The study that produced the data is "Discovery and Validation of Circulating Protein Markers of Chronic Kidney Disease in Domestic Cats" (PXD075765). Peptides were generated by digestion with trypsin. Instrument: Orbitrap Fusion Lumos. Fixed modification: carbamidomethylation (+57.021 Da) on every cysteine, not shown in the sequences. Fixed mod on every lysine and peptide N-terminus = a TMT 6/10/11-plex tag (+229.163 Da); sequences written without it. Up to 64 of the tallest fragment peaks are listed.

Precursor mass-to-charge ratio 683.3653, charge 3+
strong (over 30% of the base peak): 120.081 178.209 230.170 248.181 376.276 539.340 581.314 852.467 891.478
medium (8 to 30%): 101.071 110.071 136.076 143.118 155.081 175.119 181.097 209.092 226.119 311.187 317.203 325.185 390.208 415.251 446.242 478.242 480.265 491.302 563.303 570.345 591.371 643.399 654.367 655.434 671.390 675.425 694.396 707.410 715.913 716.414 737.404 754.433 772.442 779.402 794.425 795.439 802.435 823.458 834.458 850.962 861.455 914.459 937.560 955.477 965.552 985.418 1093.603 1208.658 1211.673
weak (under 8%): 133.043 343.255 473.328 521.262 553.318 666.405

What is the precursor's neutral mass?
A neutral mass of 2047.074 Da follows from (m/z − 1.00728) × 3.

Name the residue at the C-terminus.
Lysine, symbol K.

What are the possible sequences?
SYTITGLQPGM(ox)DYK
Estimated confidence: 0.95
Lower-ranked matches: -

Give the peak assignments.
[(376.276, "y1"), (539.340, "y2"), (654.367, "y3"), (955.477, "y6"), (478.242, "y6++"), (317.203, "b1"), (480.265, "b2"), (581.314, "b3"), (694.396, "b4"), (795.439, "b5"), (852.467, "b6"), (965.552, "b7"), (1093.603, "b8"), (737.404, "y4-CH4SO"), (794.425, "y5-CH4SO"), (891.478, "y6-CH4SO"), (446.242, "y6-CH4SO++"), (563.303, "b3-H2O"), (834.458, "b6-H2O"), (553.318, "a3"), (666.405, "a4"), (937.560, "a7"), (101.071, "imm Q"), (136.076, "imm Y"), (230.170, "whole tag")]